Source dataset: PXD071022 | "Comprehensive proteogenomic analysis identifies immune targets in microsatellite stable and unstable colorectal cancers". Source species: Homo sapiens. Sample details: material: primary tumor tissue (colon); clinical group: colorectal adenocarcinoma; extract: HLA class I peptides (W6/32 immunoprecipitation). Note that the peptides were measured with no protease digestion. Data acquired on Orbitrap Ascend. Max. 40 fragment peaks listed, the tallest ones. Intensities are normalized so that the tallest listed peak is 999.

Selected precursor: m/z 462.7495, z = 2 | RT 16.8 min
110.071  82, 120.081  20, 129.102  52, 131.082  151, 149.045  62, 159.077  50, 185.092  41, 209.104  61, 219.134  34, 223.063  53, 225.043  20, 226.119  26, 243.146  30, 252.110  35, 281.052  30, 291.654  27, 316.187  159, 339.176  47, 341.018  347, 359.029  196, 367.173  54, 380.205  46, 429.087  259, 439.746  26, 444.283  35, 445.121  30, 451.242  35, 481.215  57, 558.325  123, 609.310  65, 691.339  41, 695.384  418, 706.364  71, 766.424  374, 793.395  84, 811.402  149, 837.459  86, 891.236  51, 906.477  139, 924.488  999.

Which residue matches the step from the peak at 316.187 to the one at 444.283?
The gap comes to 128.096. The residue that fits is lysine (K), residue mass 128.095.

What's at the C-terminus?
The residue is leucine or isoleucine (L/I).

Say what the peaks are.
219.134 → y2
316.187 → y3
444.283 → y4
558.325 → y5
695.384 → y6
766.424 → y7
837.459 → y8
159.077 → b2
367.173 → b4
481.215 → b5
609.310 → b6
706.364 → b7
793.395 → b8
131.082 → a2
339.176 → a4
924.488 → parent
380.205 → int HNK
451.242 → int AHNK
110.071 → immonium H

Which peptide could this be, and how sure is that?
1. SAAHNKPSL, probability 0.99

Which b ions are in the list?
b2, b4, b5, b6, b7 and b8.

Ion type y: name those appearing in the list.
y2, y3, y4, y5, y6, y7 and y8.

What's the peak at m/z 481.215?
The peak at m/z 481.215 is b5: the first 5 residues (SAAHN), charge 1+.